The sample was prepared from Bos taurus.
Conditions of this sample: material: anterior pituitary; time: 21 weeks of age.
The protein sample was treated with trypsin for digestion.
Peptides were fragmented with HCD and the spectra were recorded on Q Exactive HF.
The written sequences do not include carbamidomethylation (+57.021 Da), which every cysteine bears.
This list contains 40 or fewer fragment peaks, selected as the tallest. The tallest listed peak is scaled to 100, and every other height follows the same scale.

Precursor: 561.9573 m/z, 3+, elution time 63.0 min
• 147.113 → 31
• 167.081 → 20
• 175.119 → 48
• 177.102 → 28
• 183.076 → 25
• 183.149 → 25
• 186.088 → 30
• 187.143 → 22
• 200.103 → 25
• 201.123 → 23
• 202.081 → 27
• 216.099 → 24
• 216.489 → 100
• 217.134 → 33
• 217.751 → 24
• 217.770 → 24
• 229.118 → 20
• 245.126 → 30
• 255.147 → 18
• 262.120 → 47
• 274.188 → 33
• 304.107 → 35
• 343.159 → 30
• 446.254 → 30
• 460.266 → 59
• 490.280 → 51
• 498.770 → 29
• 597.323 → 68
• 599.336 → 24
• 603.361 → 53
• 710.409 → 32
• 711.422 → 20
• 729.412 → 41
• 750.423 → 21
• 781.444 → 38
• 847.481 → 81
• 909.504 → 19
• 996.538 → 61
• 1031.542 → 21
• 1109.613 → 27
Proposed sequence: AGGSSNTLSQALHWVR - 99%
Monoisotopic mass: 1682.8489 Da | Error: +0.7 ppm | Share of listed intensity explained: 34% | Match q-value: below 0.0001 | Protein match: Lipase maturation factor 2 (LMF2, A1L504) | Location: 612-627 | Taxon: Bos taurus
Labelled peaks: 175.119 y1; 186.088 b3; 202.081 internal GGS; 274.188 y2; 460.266 y3; 498.770 y8^2+; 597.323 y4; 710.409 y5; 781.444 y6; 909.504 y7; 996.538 y8; 1109.613 y9